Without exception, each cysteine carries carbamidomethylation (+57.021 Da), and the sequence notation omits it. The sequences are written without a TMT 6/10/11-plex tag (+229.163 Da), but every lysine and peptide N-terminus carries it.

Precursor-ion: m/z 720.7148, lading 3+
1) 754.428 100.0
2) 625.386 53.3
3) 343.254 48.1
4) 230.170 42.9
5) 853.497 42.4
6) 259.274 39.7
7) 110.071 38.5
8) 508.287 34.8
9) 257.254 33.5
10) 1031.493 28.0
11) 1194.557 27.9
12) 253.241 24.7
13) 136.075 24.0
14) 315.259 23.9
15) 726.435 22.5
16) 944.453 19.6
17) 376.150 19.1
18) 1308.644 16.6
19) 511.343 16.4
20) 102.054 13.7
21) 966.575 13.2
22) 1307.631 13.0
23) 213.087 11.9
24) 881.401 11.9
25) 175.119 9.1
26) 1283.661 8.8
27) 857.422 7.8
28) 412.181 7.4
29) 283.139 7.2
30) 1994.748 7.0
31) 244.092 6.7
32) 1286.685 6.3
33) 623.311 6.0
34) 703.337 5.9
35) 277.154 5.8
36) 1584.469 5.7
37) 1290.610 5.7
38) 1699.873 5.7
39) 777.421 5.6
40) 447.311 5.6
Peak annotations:
175.119 → y1 +R
508.287 → y4 +YIG
623.311 → y5 +D
857.422 → y7 +HP
944.453 → y8 +S
1031.493 → y9 +S
1194.557 → y10 +Y
1307.631 → y11 +L
343.254 → b1 +I
511.343 → b3 +PA
625.386 → b4 +N
754.428 → b5 +E
853.497 → b6 +V
966.575 → b7 +L
703.337 → y6-NH3
1290.610 → y11-NH3
1286.685 → b10-NH3
315.259 → a1
726.435 → a5
213.087 → int(PD)
244.092 → int(NE)
277.154 → int(LY)
283.139 → int(PAN)
376.150 → int(PDY)
412.181 → int(PANE)
102.054 → immonium E
110.071 → immonium H
136.075 → immonium Y
230.170 → tag ion
1308.644 → y11 M+1
Best match: IPANEVLYSSHPDYIGR 0.99
Mods: only the fixed ones | Elemental formula: C95[13C]4H151N24[15N]O29 | Mass error: +0.5 ppm | Explained intensity: 82% | Cleavages seen: 12 of 16 | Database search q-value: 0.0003 | Neutral mass: 2159.123 Da

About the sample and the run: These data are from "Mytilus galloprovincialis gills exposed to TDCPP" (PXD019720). The biological material was derived from Mytilus galloprovincialis. Protease for the digest: trypsin. Instrument = LTQ Orbitrap Elite.